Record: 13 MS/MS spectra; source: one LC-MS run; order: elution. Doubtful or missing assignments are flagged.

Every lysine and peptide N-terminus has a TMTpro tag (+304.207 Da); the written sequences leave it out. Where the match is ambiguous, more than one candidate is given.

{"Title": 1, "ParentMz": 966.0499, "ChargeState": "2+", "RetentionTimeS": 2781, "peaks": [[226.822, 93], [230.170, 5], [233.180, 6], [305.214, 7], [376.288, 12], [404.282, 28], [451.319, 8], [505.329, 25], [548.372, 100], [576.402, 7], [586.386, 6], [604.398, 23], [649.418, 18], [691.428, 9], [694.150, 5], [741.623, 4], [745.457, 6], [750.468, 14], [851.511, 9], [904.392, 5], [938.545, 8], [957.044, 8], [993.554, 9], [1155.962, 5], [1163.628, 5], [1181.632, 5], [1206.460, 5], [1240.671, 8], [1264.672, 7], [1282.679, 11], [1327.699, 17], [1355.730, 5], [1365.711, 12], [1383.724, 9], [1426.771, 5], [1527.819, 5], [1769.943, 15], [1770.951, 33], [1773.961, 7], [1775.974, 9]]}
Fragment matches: whole tag 305.21, a_1+ 376.29, b_1+ 404.28, y_1+ 451.32, b_2+ 505.33, y_2+ 548.37, a_3+ 576.40, b_3-H2O+ 586.39, b_3+ 604.40, y_3+ 649.42, b_4+ 691.43, y_4+ 750.47, y_5+ 851.51, y_6+ 938.55, p-H2O++ 957.04, b_8+ 993.55, b_10-H2O+ 1163.63, b_10+ 1181.63, y_10+ 1240.67, b_11-H2O+ 1264.67, b_11+ 1282.68, y_11+ 1327.70, a_12+ 1355.73, b_12-H2O+ 1365.71, b_12+ 1383.72, y_12+ 1426.77, y_13+ 1527.82
Match: VTVSGGSTSTTTPK, almost certain
Explained intensity: 66%

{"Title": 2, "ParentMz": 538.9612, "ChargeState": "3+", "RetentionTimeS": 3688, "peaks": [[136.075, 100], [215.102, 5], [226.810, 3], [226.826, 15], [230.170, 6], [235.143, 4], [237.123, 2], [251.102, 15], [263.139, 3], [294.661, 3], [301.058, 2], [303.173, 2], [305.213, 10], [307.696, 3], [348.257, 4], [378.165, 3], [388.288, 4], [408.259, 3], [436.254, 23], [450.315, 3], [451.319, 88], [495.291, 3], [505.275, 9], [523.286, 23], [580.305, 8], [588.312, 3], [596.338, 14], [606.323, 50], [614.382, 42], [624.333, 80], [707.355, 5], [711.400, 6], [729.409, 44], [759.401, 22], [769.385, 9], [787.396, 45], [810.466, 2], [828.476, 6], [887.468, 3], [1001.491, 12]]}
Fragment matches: imm. Y 136.08, int. VD 215.10, int. YV-CO 235.14, int. YV 263.14, whole tag 305.21, y_2++ 307.70, int. YVD 378.17, a_1+ 408.26, b_1+ 436.25, y_1+ 451.32, a_2+ 495.29, b_2-H2O+ 505.28, b_2+ 523.29, a_3+ 596.34, b_3-H2O+ 606.32, y_2+ 614.38, b_3+ 624.33, y_3-H2O+ 711.40, y_3+ 729.41, a_4+ 759.40, b_4-H2O+ 769.39, b_4+ 787.40, y_4-H2O+ 810.47, y_4+ 828.48, b_6+ 1001.49
Match: MSTYVDYK, almost certain
Explained intensity: 89%

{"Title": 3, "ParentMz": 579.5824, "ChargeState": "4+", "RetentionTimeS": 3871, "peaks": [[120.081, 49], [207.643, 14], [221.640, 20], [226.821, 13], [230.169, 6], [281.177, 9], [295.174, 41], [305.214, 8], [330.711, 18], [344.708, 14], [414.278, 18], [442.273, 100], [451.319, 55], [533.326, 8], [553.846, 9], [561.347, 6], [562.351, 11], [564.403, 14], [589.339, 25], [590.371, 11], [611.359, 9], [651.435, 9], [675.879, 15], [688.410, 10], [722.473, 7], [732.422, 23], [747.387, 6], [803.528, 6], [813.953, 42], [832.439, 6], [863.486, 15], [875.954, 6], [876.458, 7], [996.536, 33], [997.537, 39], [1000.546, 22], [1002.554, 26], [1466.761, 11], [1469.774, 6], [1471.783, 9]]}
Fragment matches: imm. F 120.08, b_1++ 221.64, b_2++ 295.17, whole tag 305.21, b_3++ 344.71, a_1+ 414.28, b_1+ 442.27, y_1+ 451.32, y_7++ 553.85, a_2+ 561.35, a_2+ 13C 562.35, y_2+ 564.40, b_2+ 589.34, y_8++ 611.36, y_3+ 651.44, y_9++ 675.88, b_3+ 688.41, y_4+ 722.47, y_10++ 732.42, b_9++ 747.39, y_5-H2O+ 803.53, y_11++ 813.95, b_11++ 832.44, y_12++ 863.49, b_12++ 875.95, b_12++ 13C 876.46
Match: HFVYLEDREVASIK at M+1, almost certain
Explained intensity: 70%

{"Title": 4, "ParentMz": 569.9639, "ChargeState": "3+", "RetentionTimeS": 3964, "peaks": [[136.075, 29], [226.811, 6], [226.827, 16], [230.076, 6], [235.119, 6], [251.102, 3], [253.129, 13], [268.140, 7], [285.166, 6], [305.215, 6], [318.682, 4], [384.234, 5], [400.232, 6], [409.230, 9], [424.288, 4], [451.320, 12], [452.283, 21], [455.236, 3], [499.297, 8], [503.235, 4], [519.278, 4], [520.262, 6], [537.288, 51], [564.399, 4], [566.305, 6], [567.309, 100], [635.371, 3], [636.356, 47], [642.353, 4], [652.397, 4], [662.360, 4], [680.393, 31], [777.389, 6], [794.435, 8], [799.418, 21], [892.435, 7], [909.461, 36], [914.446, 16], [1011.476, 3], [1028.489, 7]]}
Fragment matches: imm. Y 136.08, int. ND 230.08, y_2-H2O+ 235.12, y_2+ 253.13, int. QR 285.17, whole tag 305.22, y_5++ 318.68, int. VQR 384.23, y_3+ 409.23, a_1+ 424.29, b_1+ 452.28, y_4-H2O+ 519.28, y_4-NH3+ 520.26, y_4+ 537.29, b_2+ 567.31, y_5+ 636.36, a_3+ 652.40, b_3+ 680.39, b_4+ 794.44, y_6+ 799.42, b_5-NH3+ 892.44, b_5+ 909.46, y_7+ 914.45, y_8+ 1028.49
Match: FDLNDYVQRPH, almost certain
Explained intensity: 82%

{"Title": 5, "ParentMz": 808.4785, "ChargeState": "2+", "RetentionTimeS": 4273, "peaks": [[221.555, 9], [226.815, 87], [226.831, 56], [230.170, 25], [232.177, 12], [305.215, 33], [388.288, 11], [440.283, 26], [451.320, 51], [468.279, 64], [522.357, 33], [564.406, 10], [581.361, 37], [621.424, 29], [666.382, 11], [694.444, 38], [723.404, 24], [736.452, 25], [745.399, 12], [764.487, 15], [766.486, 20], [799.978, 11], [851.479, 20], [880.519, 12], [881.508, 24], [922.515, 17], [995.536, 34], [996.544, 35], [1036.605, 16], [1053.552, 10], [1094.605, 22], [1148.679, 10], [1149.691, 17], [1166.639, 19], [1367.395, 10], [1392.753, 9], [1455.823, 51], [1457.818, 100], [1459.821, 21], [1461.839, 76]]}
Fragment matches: whole tag 305.22, a_1+ 440.28, y_1+ 451.32, b_1+ 468.28, y_2+ 522.36, b_2+ 581.36, y_3+ 621.42, b_3+ 694.44, y_4+ 736.45, y_5+ 851.48, b_5+ 880.52, y_6+ 922.52, b_6+ 995.54, b_6+ 13C 996.54, b_7+ 1094.61, y_8+ 1148.68
Match: YLLAN[Deamidated]DVAK, almost certain
Explained intensity: 43%

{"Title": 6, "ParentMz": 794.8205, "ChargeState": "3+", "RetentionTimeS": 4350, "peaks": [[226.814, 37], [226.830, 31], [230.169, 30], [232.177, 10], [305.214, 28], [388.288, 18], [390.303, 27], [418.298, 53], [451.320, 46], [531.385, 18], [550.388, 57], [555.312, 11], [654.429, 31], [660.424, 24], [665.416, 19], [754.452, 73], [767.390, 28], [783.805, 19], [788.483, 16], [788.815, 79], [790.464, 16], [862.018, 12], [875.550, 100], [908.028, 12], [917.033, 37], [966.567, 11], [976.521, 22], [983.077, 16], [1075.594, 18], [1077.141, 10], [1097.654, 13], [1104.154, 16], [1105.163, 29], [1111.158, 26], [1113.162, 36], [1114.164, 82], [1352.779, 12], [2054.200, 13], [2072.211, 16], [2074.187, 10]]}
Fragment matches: none
Match: unassigned

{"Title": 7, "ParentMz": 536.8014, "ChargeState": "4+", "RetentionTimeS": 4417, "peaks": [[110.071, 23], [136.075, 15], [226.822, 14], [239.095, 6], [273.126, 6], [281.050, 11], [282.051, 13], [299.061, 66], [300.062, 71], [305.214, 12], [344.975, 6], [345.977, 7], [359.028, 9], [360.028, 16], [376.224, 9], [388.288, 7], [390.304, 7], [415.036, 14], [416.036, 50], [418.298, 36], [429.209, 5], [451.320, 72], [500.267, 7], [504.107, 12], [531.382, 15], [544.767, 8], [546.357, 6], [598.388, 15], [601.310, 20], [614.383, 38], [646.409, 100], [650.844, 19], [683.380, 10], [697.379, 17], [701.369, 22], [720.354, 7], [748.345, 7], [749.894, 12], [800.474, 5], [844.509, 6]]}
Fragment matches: imm. H 110.07, imm. Y 136.08, whole tag 305.21, y_3++ 376.22, a_1+ 390.30, b_1+ 418.30, y_1+ 451.32, y_10+++ 500.27, b_2+ 531.38, y_6++ 544.77, y_7++ 601.31, y_2+ 614.38, b_3+ 646.41, y_8++ 650.84, y_9++ 701.37, y_10++ 749.89, b_5+ 844.51
Match: LLDPTVIGEEHYK and a sodium ion in place of a proton (+21.982 Da), position not fixed by the fragments, highly likely

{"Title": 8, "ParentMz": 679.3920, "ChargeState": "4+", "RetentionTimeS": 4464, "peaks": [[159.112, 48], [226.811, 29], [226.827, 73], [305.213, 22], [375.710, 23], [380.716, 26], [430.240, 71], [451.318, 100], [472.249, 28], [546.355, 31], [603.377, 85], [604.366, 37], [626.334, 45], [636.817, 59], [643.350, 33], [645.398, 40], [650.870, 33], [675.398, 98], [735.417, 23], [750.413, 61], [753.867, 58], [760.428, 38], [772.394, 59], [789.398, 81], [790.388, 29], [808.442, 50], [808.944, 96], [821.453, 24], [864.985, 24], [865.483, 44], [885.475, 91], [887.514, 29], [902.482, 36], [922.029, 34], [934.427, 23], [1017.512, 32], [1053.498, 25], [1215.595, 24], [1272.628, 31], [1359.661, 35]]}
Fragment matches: whole tag 305.21, y_4++ 380.72, y_1+ 451.32, y_3+ 645.40, b_6++ 650.87, y_4+ 760.43, b_9++ 808.44, b_9++ 13C 808.94, b_10++ 864.99, b_10++ 13C 865.48
Match: YLDDKGVSEILIN[Deamidated]GHK, about even

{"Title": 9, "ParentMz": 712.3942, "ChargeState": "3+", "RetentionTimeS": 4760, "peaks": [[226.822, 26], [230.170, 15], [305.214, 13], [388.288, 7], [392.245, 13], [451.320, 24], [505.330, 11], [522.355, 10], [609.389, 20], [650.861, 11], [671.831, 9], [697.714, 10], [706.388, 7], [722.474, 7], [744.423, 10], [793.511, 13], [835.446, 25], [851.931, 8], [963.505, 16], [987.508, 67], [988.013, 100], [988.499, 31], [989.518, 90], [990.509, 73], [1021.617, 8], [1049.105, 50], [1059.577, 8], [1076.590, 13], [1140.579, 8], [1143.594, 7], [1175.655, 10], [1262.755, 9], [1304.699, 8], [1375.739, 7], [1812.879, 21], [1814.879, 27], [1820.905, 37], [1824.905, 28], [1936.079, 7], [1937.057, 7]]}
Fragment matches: whole tag 305.21, b_1+ 392.25, y_1+ 451.32, b_2+ 505.33, y_2+ 522.36, y_3+ 609.39, y_9++ 650.86, p-H2O+++ 706.39, y_4+ 722.47, y_5+ 793.51, b_5+ 835.45, b_6+ 963.51, y_7+ 1059.58, b_7+ 1076.59, b_8+ 1175.66
Match: SLTNDQIVEALSAK, carrying a potassium ion in place of a proton (+37.956 Da) at an undetermined site, highly likely

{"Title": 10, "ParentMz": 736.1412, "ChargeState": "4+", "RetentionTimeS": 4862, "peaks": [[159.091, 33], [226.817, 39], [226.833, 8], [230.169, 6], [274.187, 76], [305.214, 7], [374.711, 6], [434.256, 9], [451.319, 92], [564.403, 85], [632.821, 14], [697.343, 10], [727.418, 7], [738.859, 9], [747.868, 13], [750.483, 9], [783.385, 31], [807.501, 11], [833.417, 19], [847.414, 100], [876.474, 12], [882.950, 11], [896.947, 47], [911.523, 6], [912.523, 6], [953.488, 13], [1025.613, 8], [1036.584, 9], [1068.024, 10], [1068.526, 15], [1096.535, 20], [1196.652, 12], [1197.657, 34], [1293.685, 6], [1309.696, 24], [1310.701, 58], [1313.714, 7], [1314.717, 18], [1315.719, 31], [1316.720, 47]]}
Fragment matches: imm. W 159.09, whole tag 305.21, y_1+ 451.32, y_2+ 564.40, b_8++ 632.82, b_9++ 697.34, b_10-H2O++ 738.86, b_10++ 747.87, y_3+ 750.48, b_11++ 783.39, y_4+ 807.50, b_12++ 847.41, b_13++ 896.95, b_14++ 953.49, b_16++ 1068.02, b_16++ 13C 1068.53, b_17++ 1096.54
Match: AGYWNRPDETAQVLNDGWLK, almost certain
Explained intensity: 53%

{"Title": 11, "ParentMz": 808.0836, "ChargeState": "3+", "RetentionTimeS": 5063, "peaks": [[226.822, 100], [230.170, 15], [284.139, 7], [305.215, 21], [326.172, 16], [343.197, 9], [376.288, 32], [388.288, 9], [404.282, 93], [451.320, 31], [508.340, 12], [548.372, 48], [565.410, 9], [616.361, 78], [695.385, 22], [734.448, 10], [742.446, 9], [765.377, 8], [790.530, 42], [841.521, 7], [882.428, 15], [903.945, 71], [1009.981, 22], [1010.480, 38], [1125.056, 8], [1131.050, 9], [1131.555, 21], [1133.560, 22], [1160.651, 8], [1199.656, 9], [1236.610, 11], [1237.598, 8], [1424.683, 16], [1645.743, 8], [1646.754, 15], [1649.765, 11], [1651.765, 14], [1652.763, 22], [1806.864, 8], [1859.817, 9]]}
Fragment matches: int. PW 284.14, whole tag 305.22, a_1+ 376.29, b_1+ 404.28, y_1+ 451.32, y_2+ 508.34, b_3+ 616.36, y_4+ 742.45, y_5+ 841.52, y_13++ 903.95, y_15++ 1009.98, y_15++ 13C 1010.48, y_8+ 1236.61, y_10+ 1424.68, y_13+ 1806.86
Match: VPDPWVSTPEMVAYGK with a potassium ion in place of a proton (+37.956 Da); the site is not settled, highly likely

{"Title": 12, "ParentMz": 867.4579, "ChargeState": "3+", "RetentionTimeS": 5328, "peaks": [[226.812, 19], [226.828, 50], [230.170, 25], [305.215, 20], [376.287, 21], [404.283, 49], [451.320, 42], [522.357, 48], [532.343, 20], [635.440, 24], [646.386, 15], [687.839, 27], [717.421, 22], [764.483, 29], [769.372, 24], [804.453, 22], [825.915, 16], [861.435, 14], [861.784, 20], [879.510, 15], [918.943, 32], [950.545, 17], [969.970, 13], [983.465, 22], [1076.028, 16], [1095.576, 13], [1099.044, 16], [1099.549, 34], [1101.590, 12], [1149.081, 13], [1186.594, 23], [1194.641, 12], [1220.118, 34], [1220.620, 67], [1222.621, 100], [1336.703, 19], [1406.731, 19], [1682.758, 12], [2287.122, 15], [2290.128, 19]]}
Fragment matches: none
Match: unassigned

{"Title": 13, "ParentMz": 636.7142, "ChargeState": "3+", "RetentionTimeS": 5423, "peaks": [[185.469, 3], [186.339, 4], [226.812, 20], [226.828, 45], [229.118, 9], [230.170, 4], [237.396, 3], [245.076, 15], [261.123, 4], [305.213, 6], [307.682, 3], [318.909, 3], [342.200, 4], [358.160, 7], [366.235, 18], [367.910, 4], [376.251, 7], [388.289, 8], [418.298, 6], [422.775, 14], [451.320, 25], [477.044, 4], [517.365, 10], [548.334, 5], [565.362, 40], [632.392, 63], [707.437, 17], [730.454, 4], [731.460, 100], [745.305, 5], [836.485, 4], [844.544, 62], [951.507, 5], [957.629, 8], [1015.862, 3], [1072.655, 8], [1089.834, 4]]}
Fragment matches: int. LD 229.12, int. DE 245.08, whole tag 305.21, int. ILD 342.20, int. LDE 358.16, b_1+ 418.30, y_1+ 451.32, b_2+ 517.37, y_2-NH3+ 548.33, y_2+ 565.36, b_3+ 632.39, y_4+ 707.44, b_4+ 731.46, y_5+ 836.49, b_5+ 844.54, y_6+ 951.51, b_6+ 957.63, b_7+ 1072.66
Match: LVDVILDEAANK, almost certain
Explained intensity: 71%

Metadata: The sample was digested using trypsin. Instrument of acquisition: Orbitrap Fusion Lumos.